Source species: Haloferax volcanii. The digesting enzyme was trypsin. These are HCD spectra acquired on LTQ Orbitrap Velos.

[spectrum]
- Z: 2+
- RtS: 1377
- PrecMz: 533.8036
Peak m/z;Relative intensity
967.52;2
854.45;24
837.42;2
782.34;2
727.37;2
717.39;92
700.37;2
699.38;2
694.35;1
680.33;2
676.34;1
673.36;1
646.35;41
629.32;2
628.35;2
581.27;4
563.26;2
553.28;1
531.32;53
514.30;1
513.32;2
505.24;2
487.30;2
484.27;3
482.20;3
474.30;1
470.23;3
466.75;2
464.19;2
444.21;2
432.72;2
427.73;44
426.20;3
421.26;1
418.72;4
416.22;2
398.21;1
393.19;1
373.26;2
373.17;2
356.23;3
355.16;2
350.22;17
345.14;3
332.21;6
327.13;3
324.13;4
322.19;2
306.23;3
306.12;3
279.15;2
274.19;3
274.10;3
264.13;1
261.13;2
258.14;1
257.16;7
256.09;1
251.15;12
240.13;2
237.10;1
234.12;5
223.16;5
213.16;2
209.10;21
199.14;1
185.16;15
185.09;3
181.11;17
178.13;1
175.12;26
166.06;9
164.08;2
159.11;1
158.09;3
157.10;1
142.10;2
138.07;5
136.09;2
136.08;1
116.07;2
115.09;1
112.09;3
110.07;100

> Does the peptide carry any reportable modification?
No modification to report.

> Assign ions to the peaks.
y1 175.12, y2 274.19, y3 373.26, y4 474.30, y5 531.32, y6 646.35, y7 717.39, y8 854.45, y8 2+ 427.73, y9 967.52, y9 2+ 484.27, b2 213.16, b3 350.22, b4 421.26, b7 694.35, y1-NH3 158.09, y2-NH3 257.16, y3-NH3 356.23, y5-H2O 513.32, y5-NH3 514.30, y6-H2O 628.35, y6-NH3 629.32, y7-H2O 699.38, y7-NH3 700.37, y8-NH3 837.42, y8-H2O 2+ 418.72, b3-H2O 332.21, b7-H2O 676.34, a2 185.16, internal HA-CO 181.11, internal VV 199.14, internal HA 209.10, internal LH-CO 223.16, internal GTV-H2O 240.13, internal LH 251.15, internal DGT-H2O 256.09, internal GTV 258.14, internal DGT 274.10, internal LHA 322.19, internal HAD 324.13, internal ADGT 345.14, internal DGTV 373.17, H immonium 110.07, R-NH3 immonium 112.09

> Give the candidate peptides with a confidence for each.
VLHADGTVVR
Confidence in the match: very high, 99%